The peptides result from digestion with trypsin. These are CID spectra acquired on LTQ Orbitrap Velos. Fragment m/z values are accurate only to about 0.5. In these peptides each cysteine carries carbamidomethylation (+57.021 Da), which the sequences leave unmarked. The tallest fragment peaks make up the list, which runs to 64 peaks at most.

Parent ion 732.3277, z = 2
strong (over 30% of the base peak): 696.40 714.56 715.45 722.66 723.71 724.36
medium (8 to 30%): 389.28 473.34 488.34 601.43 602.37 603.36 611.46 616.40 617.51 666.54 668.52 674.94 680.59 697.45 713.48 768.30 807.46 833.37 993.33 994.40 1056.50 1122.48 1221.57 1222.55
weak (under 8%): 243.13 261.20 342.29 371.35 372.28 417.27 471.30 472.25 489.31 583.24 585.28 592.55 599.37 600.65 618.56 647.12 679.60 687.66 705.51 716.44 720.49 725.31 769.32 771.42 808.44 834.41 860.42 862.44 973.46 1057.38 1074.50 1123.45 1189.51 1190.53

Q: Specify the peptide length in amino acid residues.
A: Its length is 11 residues.

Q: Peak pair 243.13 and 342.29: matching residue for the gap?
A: The distance between the peaks is 99.16, which fits the residue mass of valine (V), 99.07.

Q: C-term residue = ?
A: Arginine, written R.

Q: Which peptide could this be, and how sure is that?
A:
#1 NQVECHPYFNR	strong

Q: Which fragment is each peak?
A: b2 (243.13) | b3 (342.29) | y6^2 (417.27) | b4 (471.30) | y4 (599.37) | y9-18^2 (602.37) | y9^2 (611.46) | y10-18^2 (666.54) | y5 (696.40) | y5+i (697.45) | parent-18^2 (723.71) | b6 (768.30) | b6+i (769.32) | y6 (833.37) | y6+i (834.41) | y7 (993.33) | y7+i (994.40) | y8 (1122.48) | y8+i (1123.45) | y9 (1221.57) | y9+i (1222.55)

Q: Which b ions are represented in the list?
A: b2, b3, b4 and b6.

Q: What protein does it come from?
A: Aldo-keto reductase family 1 member C3 (AKR1C3, P42330), residues 189 to 199.

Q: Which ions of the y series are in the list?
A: y4, y5, y6, y7, y8 and y9.

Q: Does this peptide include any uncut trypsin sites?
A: None present.